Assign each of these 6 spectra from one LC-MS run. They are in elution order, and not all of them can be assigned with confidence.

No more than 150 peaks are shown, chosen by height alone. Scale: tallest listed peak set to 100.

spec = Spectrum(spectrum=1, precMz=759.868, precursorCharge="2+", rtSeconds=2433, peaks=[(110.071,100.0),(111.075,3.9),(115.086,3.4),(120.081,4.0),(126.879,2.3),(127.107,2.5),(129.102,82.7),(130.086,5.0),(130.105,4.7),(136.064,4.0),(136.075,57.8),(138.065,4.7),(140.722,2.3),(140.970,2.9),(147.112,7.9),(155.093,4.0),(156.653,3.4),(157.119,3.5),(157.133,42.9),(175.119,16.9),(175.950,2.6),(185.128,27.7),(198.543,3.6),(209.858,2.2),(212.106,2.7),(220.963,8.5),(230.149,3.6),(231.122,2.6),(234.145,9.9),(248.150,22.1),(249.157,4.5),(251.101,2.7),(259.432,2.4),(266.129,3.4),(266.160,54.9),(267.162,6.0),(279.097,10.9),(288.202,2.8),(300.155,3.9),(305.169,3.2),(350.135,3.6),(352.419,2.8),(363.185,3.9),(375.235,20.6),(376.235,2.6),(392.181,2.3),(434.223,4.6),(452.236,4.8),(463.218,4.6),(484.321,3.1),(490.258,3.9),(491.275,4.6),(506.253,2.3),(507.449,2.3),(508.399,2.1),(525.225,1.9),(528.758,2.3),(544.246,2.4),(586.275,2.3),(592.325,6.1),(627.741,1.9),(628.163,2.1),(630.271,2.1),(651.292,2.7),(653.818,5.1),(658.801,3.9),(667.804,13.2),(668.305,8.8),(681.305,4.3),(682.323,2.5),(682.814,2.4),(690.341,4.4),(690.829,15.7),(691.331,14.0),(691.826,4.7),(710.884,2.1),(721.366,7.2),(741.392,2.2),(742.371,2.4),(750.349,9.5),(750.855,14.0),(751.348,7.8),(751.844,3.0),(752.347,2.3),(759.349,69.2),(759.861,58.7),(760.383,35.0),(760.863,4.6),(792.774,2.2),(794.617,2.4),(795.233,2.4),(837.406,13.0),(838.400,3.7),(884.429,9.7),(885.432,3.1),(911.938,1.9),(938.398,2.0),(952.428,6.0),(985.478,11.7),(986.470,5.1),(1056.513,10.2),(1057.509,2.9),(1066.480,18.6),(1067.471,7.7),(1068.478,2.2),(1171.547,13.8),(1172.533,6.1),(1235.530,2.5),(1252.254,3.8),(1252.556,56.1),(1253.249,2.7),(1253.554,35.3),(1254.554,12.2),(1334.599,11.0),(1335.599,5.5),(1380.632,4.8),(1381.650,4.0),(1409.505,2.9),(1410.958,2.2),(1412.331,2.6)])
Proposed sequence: ALYDATYETKESK
Confidence: 99%
Alternatives: nothing close
Fragment annotation: y1-H2O (129.10) | prec++ (759.86) | imm Y (136.08) | a2 (157.13) | b2 (185.13) | prec-H2O++ (750.86) | y10 (1171.55) | y11++ (667.80) | y8 (985.48) | y11 (1334.60) | y9 (1056.51) | y2 (234.15) | y7 (884.43) | y11++ isotope (668.31) | y1 (147.11) | y6 (721.37) | y5 (592.33) | y11 isotope (1335.60) | y1-NH3 (130.09) | y1-H2O isotope (130.11) | b4 (463.22) | y4 (491.28) | y3 (363.19) | y11-H2O++ (658.80) | internal YDA (350.14) | y7 isotope (885.43) | y9 isotope (1057.51) | y10++ (586.28) | internal LYD (392.18) | y9++ (528.76)

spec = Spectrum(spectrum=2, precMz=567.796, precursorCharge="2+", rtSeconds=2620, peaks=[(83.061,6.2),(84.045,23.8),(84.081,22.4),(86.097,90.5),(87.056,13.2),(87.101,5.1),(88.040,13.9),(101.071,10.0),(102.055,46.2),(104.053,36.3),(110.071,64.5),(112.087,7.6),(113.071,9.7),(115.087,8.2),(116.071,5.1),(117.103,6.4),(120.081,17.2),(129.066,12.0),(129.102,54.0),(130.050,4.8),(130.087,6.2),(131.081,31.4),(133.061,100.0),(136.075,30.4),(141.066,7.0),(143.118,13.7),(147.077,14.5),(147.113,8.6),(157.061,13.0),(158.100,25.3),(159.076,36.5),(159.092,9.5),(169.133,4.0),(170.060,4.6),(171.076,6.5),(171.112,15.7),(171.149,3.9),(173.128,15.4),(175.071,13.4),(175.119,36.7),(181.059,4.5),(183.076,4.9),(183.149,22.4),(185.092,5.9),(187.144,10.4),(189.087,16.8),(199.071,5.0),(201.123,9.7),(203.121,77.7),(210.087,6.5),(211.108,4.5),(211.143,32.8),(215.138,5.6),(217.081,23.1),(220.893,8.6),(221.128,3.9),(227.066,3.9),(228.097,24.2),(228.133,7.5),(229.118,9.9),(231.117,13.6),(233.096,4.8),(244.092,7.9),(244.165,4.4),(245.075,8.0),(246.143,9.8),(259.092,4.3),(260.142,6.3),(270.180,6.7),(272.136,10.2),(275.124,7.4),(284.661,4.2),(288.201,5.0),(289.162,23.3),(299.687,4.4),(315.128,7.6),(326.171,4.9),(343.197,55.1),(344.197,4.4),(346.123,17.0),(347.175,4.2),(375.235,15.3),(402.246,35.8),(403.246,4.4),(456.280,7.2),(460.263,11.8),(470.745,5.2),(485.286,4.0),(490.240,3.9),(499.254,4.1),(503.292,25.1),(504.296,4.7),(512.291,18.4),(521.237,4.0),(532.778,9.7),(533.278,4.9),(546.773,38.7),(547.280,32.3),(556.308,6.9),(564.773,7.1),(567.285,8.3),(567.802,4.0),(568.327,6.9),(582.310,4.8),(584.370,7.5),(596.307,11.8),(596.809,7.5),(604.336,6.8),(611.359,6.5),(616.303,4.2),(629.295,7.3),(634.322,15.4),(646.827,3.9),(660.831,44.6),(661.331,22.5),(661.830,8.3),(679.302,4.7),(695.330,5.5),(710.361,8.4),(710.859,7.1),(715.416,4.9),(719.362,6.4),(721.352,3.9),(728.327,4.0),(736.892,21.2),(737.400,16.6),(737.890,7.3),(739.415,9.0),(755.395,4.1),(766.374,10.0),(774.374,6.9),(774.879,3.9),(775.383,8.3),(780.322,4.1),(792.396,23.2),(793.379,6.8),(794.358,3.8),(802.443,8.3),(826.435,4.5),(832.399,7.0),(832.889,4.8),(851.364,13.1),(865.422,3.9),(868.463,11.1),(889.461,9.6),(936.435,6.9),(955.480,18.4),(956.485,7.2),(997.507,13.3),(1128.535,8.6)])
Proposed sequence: ASSSSMKIPLN
Confidence: 99%
Alternatives: nothing close
Fragment annotation: y1 (133.06) | imm L/I (86.10) | y3 (343.20) | b2 (159.08) | imm M (104.05) | a2 (131.08) | b3-H2O (228.10) | b8 (792.40) | imm K-NH3 (84.08) | imm N (87.06) | y2-NH3 (229.12) | y2 (246.14) | b9 (889.46) | y7 (802.44) | b4-H2O (315.13) | y2-H2O (228.13) | y5 (584.37) | y4 (456.28) | b2-H2O (141.07) | b8-H2O (774.37) | imm L/I isotope (87.10) | y3-NH3 (326.17) | y6 (715.42) | b7 (679.30) | y3 isotope (344.20) | internal SMK (347.18)

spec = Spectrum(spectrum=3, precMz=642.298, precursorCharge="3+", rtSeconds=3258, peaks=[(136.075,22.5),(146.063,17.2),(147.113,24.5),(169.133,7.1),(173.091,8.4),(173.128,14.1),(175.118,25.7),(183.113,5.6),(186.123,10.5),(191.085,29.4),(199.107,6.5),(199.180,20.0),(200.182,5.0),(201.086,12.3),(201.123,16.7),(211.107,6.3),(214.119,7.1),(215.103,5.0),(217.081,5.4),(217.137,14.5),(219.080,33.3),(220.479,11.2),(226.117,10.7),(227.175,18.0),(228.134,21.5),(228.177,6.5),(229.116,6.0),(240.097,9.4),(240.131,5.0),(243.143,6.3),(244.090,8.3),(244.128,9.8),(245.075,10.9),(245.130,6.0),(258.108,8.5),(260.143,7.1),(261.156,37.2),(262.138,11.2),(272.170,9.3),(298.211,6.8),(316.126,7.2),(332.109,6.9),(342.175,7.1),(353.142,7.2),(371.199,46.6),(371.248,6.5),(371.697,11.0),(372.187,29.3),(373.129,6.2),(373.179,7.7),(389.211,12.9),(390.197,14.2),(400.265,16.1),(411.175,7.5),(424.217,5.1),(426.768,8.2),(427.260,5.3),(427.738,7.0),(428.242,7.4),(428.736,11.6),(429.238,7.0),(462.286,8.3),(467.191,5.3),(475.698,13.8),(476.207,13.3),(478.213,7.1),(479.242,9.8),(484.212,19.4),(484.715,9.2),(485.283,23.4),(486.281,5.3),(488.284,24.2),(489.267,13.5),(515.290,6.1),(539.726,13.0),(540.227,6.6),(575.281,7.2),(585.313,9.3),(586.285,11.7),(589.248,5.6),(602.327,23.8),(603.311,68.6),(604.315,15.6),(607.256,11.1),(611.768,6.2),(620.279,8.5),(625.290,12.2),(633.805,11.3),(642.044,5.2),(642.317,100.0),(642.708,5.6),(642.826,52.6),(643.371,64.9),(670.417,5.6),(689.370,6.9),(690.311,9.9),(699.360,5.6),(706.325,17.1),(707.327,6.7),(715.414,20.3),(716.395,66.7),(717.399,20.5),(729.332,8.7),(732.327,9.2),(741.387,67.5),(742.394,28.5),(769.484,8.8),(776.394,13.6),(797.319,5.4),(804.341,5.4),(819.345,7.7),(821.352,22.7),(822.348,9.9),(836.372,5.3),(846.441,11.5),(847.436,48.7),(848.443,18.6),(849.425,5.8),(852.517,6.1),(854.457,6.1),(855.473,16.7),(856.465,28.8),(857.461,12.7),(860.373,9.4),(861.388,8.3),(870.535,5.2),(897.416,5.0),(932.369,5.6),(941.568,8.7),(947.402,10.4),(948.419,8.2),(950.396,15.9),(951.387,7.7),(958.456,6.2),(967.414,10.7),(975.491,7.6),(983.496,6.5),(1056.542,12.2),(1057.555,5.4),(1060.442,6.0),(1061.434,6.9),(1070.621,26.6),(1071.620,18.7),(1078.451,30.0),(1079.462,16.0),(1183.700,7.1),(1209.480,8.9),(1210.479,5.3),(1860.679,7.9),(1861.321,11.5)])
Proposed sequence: MSMKEVDEQMLNVQ[+0.9840]NK
Confidence: 45%
Alternatives: MSMKEVDEQMLNVQN[+0.9840]K (25%); MSMKEVDEQMLN[+0.9840]VQNK (25%)
Fragment annotation (best match): y5 (603.31) | y6 (716.40) | y7 (847.44) | y2 (261.16) | b2 (219.08) | b9 (1078.45) | a2 (191.09) | y3-H2O (372.19) | y1 (147.11) | b7 (821.35) | y6 isotope (717.40) | y7 isotope (848.44) | b6 (706.33) | b9 isotope (1079.46) | b8 (950.40) | y5 isotope (604.32) | y3 (390.20) | b8++ (475.70) | y4 (489.27) | b9++ (539.73) | y5-NH3 (586.29) | b5 (607.26) | b7 isotope (822.35) | y2-NH3 (244.13) | b10 (1209.48) | y8 (975.49) | b7++ (411.18) | b4 (478.21) | b3-H2O (332.11) | b9-NH3 (1061.43) | b6 isotope (707.33) | b9++ isotope (540.23) | y2-H2O (243.14) | y8-NH3 (958.46) | b9-H2O (1060.44) | y6-NH3 (699.36) | b5-H2O (589.25) | b10 isotope (1210.48) | b8-NH3++ (467.19) | y7++ (424.22) | y15++ (897.42)

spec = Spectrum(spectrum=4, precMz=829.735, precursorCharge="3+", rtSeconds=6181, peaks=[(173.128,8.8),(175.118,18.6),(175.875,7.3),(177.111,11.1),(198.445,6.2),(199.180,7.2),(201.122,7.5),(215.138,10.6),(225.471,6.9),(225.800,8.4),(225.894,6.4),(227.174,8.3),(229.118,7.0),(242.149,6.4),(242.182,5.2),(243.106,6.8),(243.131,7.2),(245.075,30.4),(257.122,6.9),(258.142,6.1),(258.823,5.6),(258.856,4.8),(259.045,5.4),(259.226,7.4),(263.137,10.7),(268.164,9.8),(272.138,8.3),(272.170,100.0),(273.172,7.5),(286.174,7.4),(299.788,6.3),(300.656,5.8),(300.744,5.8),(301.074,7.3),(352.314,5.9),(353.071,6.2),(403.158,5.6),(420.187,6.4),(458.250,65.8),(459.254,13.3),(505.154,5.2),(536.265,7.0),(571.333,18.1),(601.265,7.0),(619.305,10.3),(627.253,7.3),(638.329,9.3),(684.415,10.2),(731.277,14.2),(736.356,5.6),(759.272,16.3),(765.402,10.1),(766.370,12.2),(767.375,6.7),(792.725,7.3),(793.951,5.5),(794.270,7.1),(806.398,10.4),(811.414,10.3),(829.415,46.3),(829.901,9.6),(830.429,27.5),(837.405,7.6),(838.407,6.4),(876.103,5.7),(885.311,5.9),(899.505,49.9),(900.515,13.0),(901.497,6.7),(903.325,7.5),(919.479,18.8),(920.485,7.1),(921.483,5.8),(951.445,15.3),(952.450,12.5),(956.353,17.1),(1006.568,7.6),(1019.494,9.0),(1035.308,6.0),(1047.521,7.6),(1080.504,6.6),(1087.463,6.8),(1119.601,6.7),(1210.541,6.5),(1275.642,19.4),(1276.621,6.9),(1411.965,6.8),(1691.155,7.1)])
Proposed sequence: IKSDYAQLLEDMQNAFRSLED selected as M+1
Confidence: 90%
Alternatives: nothing close
Fragment annotation: y2-H2O (245.08) | b8 (919.48) | y8 (951.45) | y8 isotope (952.45) | y6 (766.37) | b7 (806.40) | y5 (619.31) | y7 (837.41) | b8 isotope (920.49) | b11 (1276.62) | y6 isotope (767.38) | y10 (1210.54) | y7 isotope (838.41) | b8 2nd isotope (921.48) | b2 (242.18)

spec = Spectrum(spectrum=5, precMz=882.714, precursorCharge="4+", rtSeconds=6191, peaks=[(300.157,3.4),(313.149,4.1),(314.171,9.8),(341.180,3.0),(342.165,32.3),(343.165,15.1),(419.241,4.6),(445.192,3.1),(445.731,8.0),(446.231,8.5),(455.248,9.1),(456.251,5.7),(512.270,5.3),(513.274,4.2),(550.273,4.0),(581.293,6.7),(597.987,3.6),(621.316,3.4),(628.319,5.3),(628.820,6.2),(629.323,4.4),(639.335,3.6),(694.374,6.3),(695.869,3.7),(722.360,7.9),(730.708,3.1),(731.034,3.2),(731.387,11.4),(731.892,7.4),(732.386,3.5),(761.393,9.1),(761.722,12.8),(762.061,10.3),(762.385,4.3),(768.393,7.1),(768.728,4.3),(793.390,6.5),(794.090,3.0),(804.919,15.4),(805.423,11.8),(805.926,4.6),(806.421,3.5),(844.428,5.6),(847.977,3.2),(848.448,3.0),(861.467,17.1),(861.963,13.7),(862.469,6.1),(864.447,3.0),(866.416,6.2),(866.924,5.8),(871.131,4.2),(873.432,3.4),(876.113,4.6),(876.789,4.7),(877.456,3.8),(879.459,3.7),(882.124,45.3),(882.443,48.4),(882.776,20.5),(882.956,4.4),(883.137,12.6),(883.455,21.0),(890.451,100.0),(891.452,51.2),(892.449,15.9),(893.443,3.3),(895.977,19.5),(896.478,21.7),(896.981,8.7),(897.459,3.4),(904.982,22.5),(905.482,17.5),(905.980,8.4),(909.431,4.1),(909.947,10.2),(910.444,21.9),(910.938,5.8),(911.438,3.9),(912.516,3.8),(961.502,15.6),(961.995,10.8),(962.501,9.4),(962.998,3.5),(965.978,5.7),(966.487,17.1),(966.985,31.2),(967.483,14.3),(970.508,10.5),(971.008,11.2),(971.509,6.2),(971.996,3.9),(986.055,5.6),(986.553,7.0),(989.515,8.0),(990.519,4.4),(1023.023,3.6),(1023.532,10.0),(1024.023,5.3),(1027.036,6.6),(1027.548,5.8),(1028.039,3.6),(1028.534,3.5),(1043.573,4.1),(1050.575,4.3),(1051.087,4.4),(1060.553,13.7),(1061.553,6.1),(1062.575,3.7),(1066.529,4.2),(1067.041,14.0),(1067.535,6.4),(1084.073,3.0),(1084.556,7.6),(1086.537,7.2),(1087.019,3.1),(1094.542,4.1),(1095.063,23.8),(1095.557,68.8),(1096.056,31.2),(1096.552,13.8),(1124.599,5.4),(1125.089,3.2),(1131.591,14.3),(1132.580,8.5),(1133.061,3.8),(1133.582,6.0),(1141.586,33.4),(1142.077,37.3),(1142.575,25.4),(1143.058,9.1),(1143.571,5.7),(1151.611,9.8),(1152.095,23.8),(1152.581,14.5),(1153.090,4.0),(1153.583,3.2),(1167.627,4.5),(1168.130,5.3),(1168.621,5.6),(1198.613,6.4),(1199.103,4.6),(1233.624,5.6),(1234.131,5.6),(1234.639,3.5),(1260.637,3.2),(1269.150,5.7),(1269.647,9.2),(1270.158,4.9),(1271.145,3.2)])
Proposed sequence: LLEQGLRHSQDLAFLSMLNDIAAVPATAMPFR selected as M+2
Confidence: 99%
Alternatives: nothing close
Fragment annotation: y8 (890.45) | y8 isotope (891.45) | b20++ (1141.59) | b16++ (904.98) | b16-H2O++ isotope (896.48) | b16-H2O++ (895.98) | b16++ isotope (905.48) | b15++ (861.47) | y8 2nd isotope (892.45) | b17-H2O++ (961.50) | b14++ (804.92) | y11 (1131.59) | y10 (1060.55) | b15++ isotope (861.96) | b20+++ isotope (761.72) | b14++ isotope (805.42) | b13++ (731.39) | b17++ isotope (971.01) | b17++ (970.51) | b20+++ 2nd isotope (762.06) | b23++ isotope (1269.65) | b20+++ (761.39) | b16-H2O++ 2nd isotope (896.98) | y8++ isotope (446.23) | b20-H2O++ (1132.58) | b16++ 2nd isotope (905.98) | y8++ (445.73) | y9 (989.52) | y6 (722.36) | b13++ isotope (731.89) | b18++ (1027.04) | y7 (793.39) | b17++ 2nd isotope (971.51) | y10 isotope (1061.55) | b15++ 2nd isotope (862.47) | b23++ (1269.15) | b22++ isotope (1234.13) | b22++ (1233.62) | b23++ 2nd isotope (1270.16) | y3 (419.24) | b14++ 2nd isotope (805.93) | y9 isotope (990.52) | y4 (550.27) | b20-NH3++ (1133.06) | b24+++ (879.46) | b12++ (695.87) | b11++ (639.34) | b22++ 2nd isotope (1234.64) | b14++ 3rd isotope (806.42) | y8-NH3 (873.43) | y5 (621.32) | b11-NH3 (1260.64) | internal PATA (341.18) | b19++ (1084.07)

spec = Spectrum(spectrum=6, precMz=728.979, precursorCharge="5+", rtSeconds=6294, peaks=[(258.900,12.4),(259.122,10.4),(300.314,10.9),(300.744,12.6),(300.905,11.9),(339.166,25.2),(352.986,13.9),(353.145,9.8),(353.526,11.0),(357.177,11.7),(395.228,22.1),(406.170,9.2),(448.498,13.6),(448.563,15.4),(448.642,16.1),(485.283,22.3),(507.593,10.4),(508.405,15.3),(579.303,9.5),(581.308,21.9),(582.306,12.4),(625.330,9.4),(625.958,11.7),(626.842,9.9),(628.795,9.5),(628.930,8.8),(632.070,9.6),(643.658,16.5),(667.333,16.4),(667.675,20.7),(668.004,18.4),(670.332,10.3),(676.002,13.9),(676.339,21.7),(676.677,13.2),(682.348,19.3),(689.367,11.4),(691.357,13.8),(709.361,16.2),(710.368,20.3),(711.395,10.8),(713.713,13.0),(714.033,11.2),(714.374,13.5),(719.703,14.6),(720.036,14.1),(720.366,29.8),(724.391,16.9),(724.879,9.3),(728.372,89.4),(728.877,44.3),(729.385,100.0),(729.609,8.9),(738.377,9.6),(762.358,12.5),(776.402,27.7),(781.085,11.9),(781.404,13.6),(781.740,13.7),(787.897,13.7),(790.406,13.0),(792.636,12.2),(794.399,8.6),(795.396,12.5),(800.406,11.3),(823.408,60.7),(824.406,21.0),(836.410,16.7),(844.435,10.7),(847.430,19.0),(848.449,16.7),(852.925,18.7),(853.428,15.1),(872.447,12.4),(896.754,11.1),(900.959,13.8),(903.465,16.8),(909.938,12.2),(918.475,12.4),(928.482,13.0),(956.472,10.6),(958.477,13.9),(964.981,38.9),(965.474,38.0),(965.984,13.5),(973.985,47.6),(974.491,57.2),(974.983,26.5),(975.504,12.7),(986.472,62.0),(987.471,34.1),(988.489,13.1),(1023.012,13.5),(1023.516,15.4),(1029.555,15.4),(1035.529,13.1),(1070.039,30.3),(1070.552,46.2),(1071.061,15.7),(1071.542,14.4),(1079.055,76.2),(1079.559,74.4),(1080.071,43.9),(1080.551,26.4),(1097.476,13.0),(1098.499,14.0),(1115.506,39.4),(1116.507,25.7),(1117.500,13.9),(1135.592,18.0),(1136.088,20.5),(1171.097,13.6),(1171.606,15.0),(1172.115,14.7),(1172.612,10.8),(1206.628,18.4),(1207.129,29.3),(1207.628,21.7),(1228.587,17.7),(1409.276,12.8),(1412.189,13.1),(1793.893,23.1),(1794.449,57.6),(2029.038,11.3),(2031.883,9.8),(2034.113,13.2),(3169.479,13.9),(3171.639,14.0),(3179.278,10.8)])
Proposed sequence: ELNLQDFSHLDHRDLIPIIAALEYNQWFTK selected as M+1
Confidence: 90%
Alternatives: nothing close
Fragment annotation: b18++ (1079.06) | b18++ isotope (1079.56) | y7 (986.47) | y6 (823.41) | b16++ isotope (974.49) | b16++ (973.99) | b18-NH3++ (1070.55) | y8 (1115.51) | b16-H2O++ (964.98) | b16-H2O++ isotope (965.47) | y7 isotope (987.47) | b18-H2O++ (1070.04) | b18+++ 2nd isotope (720.37) | b21++ isotope (1207.13) | y8 isotope (1116.51) | b3-H2O (339.17) | y3 (395.23) | y4 (581.31) | b21++ 2nd isotope (1207.63) | y6 isotope (824.41) | b19++ isotope (1136.09) | y5 isotope (710.37) | b21++ (1206.63) | b19++ (1135.59) | y9 (1228.59) | y5 (709.36) | b18-NH3++ isotope (1071.06) | b20++ isotope (1171.61) | b20++ 2nd isotope (1172.12) | b18+++ (719.70) | b18+++ isotope (720.04) | y8-NH3 (1098.50) | y5-H2O (691.36) | b20++ (1171.10) | b16-H2O++ 2nd isotope (965.98) | y13-NH3++ (790.41) | b20+++ (781.09) | b3 (357.18) | b20++ 3rd isotope (1172.61) | internal YNQ (406.17) | b13-H2O++ (794.40)

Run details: Source organism: Homo sapiens. Conditions of this sample: strain: HEK293; material: cell lysate; extract: GFP-Trap affinity pull-down. Proteins were cut into peptides with trypsin. Mass spectrometer Q Exactive HF-X, fragmentation HCD.